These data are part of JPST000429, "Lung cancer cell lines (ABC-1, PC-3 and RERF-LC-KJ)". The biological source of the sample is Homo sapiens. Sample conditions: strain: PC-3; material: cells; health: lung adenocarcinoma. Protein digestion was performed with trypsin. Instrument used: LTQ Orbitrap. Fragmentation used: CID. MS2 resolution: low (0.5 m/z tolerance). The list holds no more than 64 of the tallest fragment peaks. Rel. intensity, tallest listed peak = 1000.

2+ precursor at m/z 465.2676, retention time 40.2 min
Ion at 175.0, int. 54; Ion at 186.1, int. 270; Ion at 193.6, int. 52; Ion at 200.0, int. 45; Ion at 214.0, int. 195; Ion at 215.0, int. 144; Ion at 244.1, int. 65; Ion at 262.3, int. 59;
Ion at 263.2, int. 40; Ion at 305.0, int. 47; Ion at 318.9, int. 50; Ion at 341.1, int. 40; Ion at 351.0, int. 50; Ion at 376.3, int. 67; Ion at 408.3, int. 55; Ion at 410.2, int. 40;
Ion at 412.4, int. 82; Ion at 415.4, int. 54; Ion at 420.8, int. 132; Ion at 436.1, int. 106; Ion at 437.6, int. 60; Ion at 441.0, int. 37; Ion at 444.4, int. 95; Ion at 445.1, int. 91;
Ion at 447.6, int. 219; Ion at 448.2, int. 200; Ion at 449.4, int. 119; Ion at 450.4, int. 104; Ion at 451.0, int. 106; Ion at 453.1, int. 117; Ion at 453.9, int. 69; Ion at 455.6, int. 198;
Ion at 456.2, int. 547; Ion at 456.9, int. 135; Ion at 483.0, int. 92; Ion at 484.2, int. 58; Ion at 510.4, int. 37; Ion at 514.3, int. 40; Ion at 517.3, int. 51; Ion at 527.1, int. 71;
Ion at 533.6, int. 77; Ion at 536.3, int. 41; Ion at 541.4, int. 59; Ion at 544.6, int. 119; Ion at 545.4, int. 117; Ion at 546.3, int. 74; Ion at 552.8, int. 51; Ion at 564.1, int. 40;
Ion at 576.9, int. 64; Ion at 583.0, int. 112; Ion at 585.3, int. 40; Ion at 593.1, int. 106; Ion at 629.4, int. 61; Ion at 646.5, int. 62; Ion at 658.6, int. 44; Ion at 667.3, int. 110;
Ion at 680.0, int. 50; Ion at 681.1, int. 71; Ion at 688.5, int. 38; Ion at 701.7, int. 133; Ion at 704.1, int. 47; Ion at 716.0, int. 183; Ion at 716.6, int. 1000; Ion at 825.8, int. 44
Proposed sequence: GRGLVAGGSR (99%)
PTMs: none | Molecular formula: C37H68N16O12 | Calculated mass: 928.5203 Da | Explained intensity: 32% | Backbone bonds with an ion: 2 of 9 | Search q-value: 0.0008 | Protein match: Kinesin-like protein KIF26A (KIF26A, Q9ULI4) | Location: 1500-1509 | Organism: Homo sapiens | Neutral mass: 928.521 Da
Peak labels: y8 at 716.6, parent-H2O^2 at 456.2, a2 at 186.1, b2 at 214.0, y2-H2O at 244.1, y1 at 175.0, b6-H2O at 536.3